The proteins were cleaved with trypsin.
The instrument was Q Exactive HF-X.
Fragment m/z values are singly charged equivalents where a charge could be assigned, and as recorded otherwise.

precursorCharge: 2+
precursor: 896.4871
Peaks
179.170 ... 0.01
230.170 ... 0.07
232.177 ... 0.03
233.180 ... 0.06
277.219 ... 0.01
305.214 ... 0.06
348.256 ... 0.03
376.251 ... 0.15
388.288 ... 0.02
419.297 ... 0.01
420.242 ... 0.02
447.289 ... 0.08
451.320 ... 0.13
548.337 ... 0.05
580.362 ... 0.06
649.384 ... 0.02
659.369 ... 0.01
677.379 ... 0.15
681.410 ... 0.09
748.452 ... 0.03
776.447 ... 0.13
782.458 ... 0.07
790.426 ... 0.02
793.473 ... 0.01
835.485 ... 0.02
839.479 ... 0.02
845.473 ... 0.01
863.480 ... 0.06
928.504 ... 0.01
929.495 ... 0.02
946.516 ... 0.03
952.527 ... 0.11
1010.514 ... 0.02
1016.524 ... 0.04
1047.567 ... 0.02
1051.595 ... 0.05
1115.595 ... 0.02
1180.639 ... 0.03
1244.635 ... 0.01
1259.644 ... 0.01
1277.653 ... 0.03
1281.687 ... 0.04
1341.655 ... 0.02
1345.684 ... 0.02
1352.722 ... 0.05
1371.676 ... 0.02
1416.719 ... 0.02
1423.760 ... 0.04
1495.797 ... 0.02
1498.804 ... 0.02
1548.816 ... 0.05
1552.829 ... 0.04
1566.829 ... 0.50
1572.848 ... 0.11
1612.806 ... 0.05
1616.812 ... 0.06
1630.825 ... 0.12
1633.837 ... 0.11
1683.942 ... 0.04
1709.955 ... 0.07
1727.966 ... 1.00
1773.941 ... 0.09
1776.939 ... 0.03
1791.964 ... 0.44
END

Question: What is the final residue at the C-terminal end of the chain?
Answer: That is lysine (K).

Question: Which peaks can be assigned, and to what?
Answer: 305.214 (tag ion); 348.256 (a1); 376.251 (b1); 419.297 (a2); 447.289 (b2); 451.320 (y1); 548.337 (b3); 580.362 (y2); 649.384 (a4); 659.369 (b4-H2O); 677.379 (b4); 681.410 (y3); 748.452 (a5); 776.447 (b5); 782.458 (y4); 835.485 (a6); 845.473 (b6-H2O); 863.480 (b6); 929.495 (y5); 946.516 (b7-CH4SO); 952.527 (y6-CH4SO); 1010.514 (b7); 1016.524 (y6); 1047.567 (b8-CH4SO); 1051.595 (y7-CH4SO); 1115.595 (y7); 1180.639 (y8-CH4SO); 1244.635 (y8); 1277.653 (b10-CH4SO); 1281.687 (y9-CH4SO); 1341.655 (b10); 1345.684 (y9); 1352.722 (y10-CH4SO); 1416.719 (y10); 1791.964 (precursor)

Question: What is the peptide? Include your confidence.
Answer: [TMTpro]-AATEVSM[Oxidation]TTEK[TMTpro] (prob. 0.99)

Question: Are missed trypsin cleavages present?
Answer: It has none.

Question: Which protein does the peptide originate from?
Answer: Protein FAM114A2 (FAM114A2, A0A9F2WBU5), residues 221 to 231.

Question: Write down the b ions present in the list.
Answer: b1, b2, b3, b4, b5, b6, b7 and b10.